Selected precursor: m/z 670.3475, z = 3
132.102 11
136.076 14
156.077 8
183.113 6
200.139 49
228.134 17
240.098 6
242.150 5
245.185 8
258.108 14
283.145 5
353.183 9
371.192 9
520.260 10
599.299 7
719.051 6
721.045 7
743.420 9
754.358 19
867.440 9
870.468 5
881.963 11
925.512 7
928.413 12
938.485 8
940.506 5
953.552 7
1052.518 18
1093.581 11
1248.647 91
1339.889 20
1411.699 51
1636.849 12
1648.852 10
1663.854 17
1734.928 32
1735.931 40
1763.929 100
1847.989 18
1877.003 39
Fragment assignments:
  136.076 imm. Y
  156.077 y1
  200.139 a2
  228.134 b2
  240.098 EQ-H2O internal
  242.150 QI internal
  258.108 EQ internal
  371.192 IEQ internal
  520.260 y4
  754.358 y6
  867.440 y7
  938.485 y8
  1052.518 y9
  1248.647 y11
  1411.699 y12
Peptide call: NIEQIYPVNAISFHNIH
Confidence: 99%
Modifications: none
Precursor mass error: +2.0 ppm
Intensity explained: 44%
Residues whose order the peaks leave open: N1-I2, E3-I5, P7-V8, S12-F13, H14-I16

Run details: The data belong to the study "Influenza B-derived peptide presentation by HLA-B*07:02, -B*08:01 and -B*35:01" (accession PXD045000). Sample origin: Homo sapiens. The sample: strain: C1R.B*07:02; material: B-lymphoblastoid cells; genotype: transfected with HLA-B*07:02; treatment: uninfected; extract: HLA class I peptides immunopurified with W6/32 antibody; fraction: pool 6. The samples were not digested with a protease. The instrument used was Q Exactive.